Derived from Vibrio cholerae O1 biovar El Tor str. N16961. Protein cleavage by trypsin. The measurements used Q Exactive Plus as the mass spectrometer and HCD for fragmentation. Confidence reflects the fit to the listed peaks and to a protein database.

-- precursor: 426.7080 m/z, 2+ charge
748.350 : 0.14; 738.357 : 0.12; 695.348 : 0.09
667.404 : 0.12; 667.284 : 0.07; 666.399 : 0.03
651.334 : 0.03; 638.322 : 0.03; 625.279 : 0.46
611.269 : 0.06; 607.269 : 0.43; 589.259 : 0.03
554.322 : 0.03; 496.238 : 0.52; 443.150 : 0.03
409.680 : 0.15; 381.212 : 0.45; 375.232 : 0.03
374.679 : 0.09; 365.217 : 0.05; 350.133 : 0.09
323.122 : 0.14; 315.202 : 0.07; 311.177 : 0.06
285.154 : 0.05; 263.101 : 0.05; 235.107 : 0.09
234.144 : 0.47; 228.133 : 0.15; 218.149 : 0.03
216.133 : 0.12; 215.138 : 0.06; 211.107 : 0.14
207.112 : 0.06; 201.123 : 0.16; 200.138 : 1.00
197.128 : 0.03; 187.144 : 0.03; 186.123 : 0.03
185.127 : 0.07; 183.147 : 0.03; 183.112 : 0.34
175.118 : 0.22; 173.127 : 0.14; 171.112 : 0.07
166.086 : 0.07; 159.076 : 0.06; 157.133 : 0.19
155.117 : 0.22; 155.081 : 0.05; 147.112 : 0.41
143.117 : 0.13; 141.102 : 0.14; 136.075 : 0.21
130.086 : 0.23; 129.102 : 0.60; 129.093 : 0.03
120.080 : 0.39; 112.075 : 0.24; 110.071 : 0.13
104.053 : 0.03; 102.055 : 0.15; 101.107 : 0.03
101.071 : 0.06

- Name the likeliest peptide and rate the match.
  {"NLEN(deam)FSK": "secure, 99%"}

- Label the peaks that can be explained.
  101.107 imm K, 102.055 imm E, 120.080 imm F, 129.102 y1-H2O, 130.086 y1-NH3, 147.112 y1, 200.138 a2, 207.112 int. FS-CO, 211.107 b2-NH3, 216.133 y2-H2O, 228.133 b2, 234.144 y2, 235.107 int. FS, 263.101 int. N(deam)F, 350.133 int. N(deam)FS, 381.212 y3, 496.238 y4, 607.269 y5-H2O, 625.279 y5, 738.357 y6

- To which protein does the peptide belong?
  HTH-type transcriptional regulator HexR (VC_1148, Q9KSV8), residues 10 to 16.

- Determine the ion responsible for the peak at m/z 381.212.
  The ion y3 gives the peak at m/z 381.212; it corresponds to the last 3 residues (FSK), charge 1+.